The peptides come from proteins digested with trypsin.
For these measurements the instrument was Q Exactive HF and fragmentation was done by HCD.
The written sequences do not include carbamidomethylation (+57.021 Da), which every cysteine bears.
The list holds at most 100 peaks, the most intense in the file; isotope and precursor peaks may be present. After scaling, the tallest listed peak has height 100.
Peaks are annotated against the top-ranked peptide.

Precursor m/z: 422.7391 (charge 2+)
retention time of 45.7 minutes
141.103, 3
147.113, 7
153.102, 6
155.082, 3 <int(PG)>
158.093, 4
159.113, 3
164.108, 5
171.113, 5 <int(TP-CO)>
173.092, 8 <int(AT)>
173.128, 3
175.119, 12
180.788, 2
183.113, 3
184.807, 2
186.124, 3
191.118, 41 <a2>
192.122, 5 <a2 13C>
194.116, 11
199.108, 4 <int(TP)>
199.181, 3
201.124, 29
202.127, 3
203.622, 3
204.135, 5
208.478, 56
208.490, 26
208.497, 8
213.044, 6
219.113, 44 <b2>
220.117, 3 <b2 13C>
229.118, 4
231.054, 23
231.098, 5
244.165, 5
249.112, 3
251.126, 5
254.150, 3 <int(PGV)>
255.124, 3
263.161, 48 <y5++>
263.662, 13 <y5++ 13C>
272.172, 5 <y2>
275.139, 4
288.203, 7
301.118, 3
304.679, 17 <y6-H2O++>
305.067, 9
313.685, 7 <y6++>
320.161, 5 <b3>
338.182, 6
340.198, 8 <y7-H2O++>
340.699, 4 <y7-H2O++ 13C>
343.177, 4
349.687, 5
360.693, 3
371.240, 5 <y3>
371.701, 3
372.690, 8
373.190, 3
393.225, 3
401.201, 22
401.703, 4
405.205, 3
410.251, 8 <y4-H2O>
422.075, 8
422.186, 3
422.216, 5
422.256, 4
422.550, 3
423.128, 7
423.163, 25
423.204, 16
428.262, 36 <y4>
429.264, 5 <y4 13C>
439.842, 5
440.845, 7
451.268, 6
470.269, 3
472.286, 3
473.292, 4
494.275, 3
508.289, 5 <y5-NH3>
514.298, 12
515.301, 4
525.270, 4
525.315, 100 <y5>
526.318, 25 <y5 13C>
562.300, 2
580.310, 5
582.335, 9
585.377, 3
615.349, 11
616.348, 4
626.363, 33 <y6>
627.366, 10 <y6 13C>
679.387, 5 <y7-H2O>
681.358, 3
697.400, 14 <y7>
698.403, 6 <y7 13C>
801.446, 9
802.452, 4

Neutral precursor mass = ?
A neutral mass of 843.464 Da follows from (m/z − 1.00728) × 2.

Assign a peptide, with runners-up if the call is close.
1) FATPGVRP - 0.99

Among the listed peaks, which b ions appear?
b2 and b3.

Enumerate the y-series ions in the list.
y2, y3, y4, y5, y6 and y7.

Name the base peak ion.
m/z: 525.315 | Ion: y5 | Description: the last 5 residues (PGVRP), charge 1+